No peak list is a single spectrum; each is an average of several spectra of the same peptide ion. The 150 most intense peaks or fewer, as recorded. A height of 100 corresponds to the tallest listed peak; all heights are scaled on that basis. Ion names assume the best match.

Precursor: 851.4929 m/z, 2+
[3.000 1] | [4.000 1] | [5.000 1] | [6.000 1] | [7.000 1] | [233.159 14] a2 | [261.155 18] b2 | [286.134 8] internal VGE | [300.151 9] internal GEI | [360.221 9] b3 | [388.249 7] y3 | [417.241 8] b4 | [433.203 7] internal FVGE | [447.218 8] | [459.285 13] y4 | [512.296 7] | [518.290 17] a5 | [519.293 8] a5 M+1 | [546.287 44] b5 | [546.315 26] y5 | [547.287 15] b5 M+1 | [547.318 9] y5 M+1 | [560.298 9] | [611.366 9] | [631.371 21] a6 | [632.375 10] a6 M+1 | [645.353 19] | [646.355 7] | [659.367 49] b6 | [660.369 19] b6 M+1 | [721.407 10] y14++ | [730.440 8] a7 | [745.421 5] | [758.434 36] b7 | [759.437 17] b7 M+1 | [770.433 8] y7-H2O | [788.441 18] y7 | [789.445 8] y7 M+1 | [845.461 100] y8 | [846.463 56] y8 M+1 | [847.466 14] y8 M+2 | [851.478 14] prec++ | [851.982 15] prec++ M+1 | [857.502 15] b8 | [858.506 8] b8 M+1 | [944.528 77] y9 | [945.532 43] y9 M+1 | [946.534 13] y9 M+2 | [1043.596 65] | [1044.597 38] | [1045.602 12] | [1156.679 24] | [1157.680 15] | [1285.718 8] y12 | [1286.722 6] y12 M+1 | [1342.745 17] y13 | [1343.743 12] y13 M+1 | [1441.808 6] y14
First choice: LFVGEIVVGEISALQK (confident, 99%)
Modified residues: none
Residues the ladder does not order: L1-F2, E10-I11, L14-K16

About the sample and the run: Sample species: Zea mays. Fragmentation by CID.